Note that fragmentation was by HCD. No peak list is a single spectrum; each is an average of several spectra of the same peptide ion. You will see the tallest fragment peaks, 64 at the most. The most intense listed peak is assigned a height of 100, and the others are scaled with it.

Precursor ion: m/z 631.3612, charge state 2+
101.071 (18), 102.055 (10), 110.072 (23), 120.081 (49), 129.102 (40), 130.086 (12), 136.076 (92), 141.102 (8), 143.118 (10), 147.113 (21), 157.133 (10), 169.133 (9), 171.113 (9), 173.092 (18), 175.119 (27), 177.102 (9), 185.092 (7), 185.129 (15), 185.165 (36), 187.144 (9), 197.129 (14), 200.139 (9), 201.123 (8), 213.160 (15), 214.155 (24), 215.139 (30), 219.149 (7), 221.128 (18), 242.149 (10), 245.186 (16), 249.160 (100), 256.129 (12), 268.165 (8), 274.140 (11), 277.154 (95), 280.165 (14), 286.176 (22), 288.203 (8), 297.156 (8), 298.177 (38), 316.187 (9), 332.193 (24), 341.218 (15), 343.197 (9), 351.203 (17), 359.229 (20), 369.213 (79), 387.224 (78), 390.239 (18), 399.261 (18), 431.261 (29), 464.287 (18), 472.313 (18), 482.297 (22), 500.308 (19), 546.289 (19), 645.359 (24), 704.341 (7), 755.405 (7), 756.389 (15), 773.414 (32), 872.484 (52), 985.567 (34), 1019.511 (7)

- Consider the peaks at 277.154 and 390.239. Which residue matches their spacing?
  The peaks are 113.085 apart, matching leucine or isoleucine (L/I) with residue mass 113.084.

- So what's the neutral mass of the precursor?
  The m/z less the proton mass (1.00728), all multiplied by 2, is 1260.708 Da.

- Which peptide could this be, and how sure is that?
  LYIVQVDVGQK [99%]

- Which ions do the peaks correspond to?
  - 147.113: y(1)
- 332.193: y(3)
- 431.261: y(4)
- 546.289: y(5)
- 645.359: y(6)
- 773.414: y(7)
- 872.484: y(8)
- 985.567: y(9)
- 277.154: b(2)
- 390.239: b(3)
- 129.102: y(1)-H2O
- 130.086: y(1)-NH3
- 755.405: y(7)-H2O
- 756.389: y(7)-NH3
- 249.160: a(2)
- 185.165: int(IV-CO)
- 213.160: int(IV)
- 341.218: int(IVQ)
- 101.071: immonium Q
- 136.076: immonium Y

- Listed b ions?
  b2 and b3.

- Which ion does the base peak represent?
  At m/z 249.160 the ion is a(2), which denotes the first 2 residues (LY), charge 1+, minus CO.